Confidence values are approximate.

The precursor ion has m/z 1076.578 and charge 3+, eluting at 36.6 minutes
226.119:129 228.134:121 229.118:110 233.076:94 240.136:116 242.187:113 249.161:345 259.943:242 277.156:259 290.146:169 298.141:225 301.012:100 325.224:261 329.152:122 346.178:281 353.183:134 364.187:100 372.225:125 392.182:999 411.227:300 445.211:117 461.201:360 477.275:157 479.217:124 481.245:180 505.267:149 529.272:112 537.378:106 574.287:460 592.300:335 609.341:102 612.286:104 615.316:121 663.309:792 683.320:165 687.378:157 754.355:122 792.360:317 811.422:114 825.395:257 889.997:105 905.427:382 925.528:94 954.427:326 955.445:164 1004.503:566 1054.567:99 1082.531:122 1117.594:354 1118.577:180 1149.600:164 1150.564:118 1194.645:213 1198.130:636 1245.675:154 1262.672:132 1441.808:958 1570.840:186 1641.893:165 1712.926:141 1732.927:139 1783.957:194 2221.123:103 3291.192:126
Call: YLDLSIKPPSAQMAAAEPVKIVIEPFEDR
Certainty: high
Mods: none; Monoisotopic mass: 3226.6948 Da; Matched intensity: 63%; Cleavages seen: 18 of 28; Source protein: Lipoprotein (NITMOv2_0584, A0A0K2G7W4); Location: 29-57
Matched peaks:
229.118 → LD internal
242.187 → IK internal
249.161 → a2
277.156 → b2
290.146 → y2
298.141 → AEP internal
325.224 → PVK internal
353.183 → PPSA internal
364.187 → a3
392.182 → b3
477.275 → a4
505.267 → b4
537.378 → PVKIV internal
574.287 → b5-H2O
592.300 → b5
612.286 → PPSAQM internal
663.309 → y5
687.378 → b6-H2O
792.360 → y6
905.427 → y7
1004.503 → y8
1117.594 → y9
1149.600 → y21²⁺
1198.130 → y22²⁺
1245.675 → y10
1441.808 → y12
1570.840 → y13
1641.893 → y14
1712.926 → y15
1783.957 → y16

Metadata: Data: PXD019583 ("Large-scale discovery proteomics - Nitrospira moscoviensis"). Organism(s): Nitrospira moscoviensis. Recorded for this sample: strain: M-1; genome: NZ_CP011801.1; material: cells; medium: NOB mineral salts medium with nitrite; setting: membrane bioreactor, steady state; extract: membrane protein fraction (DDM solubilised). Cleavage enzyme: trypsin. Spectra from Q Exactive.